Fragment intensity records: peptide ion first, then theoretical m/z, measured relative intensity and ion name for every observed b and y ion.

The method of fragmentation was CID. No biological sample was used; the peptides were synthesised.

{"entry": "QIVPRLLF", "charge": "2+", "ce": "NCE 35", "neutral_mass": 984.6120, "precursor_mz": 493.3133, "moz": [166.086, 242.150, 279.170, 323.208, 341.218, 372.742, 392.254, 410.774, 429.284, 438.271, 548.355, 645.408, 707.456, 744.477, 820.540], "rel_int": [24, 12, 12, 29, 10, 9, 2, 21, 3, 2, 6, 100, 2, 25, 8], "ion": ["y1", "b2", "y2", "y5++", "b3", "y6++", "y3", "b7++", "y7++", "b4", "y4", "y5", "b6", "y6", "b7"]}

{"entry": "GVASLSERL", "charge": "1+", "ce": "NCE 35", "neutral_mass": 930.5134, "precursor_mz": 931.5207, "moz": [288.203, 617.362, 644.325, 704.394, 775.431, 800.426], "rel_int": [17, 8, 4, 8, 4, 100], "ion": ["y2", "y5", "b7", "y6", "y7", "b8"]}

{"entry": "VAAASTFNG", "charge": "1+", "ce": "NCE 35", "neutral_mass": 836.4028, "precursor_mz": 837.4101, "moz": [313.187, 337.151, 400.219, 438.198, 501.267, 525.230, 596.267, 648.335, 667.305, 738.342, 762.378], "rel_int": [15, 14, 12, 23, 26, 38, 44, 86, 73, 5, 100], "ion": ["b4", "y3", "b5", "y4", "b6", "y5", "y6", "b7", "y7", "y8", "b8"]}

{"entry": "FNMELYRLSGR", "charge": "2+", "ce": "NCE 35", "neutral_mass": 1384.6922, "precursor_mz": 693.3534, "moz": [232.140, 262.119, 294.682, 319.172, 376.214, 393.159, 432.257, 497.277, 522.202, 534.271, 562.798, 577.787, 588.358, 606.298, 619.819, 635.286, 751.421, 798.349, 864.505, 954.450, 993.548, 1067.534, 1124.588, 1154.566, 1211.588, 1238.631], "rel_int": [5, 44, 3, 18, 13, 9, 100, 10, 14, 5, 37, 3, 9, 26, 32, 15, 8, 4, 10, 36, 6, 14, 5, 12, 35, 3], "ion": ["y2", "b2", "y5++", "y3", "y6++", "b3", "y4", "y8++", "b4", "b8++", "y9++", "b9++", "y5", "b10++", "y10++", "b5", "y6", "b6", "y7", "b7", "y8", "b8", "y9", "b9", "b10", "y10"]}

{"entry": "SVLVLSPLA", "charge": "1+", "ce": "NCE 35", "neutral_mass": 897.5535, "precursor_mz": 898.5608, "moz": [300.192, 387.224, 399.260, 500.308, 512.344, 599.376, 696.429, 712.460, 809.513, 811.529], "rel_int": [24, 18, 11, 16, 10, 100, 3, 10, 29, 3], "ion": ["y3", "y4", "b4", "y5", "b5", "y6", "b7", "y7", "b8", "y8"]}

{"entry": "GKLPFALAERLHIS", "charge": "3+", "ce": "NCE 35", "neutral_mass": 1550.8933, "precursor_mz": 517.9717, "moz": [186.124, 219.134, 299.208, 356.193, 413.233, 469.277, 469.775, 505.293, 542.319, 578.827, 598.861, 614.366, 625.378, 627.354, 667.391, 683.896, 723.933, 754.421, 825.458, 938.542, 1009.579], "rel_int": [15, 3, 17, 3, 1, 1, 2, 2, 2, 2, 5, 2, 2, 100, 37, 66, 2, 3, 4, 2, 1], "ion": ["b2", "y2", "b3", "y3", "y7++", "y4", "y8++", "y9++", "b10++", "y10++", "b11++", "b6", "y5", "y11++", "b12++", "y12++", "b13++", "y6", "y7", "y8", "y9"]}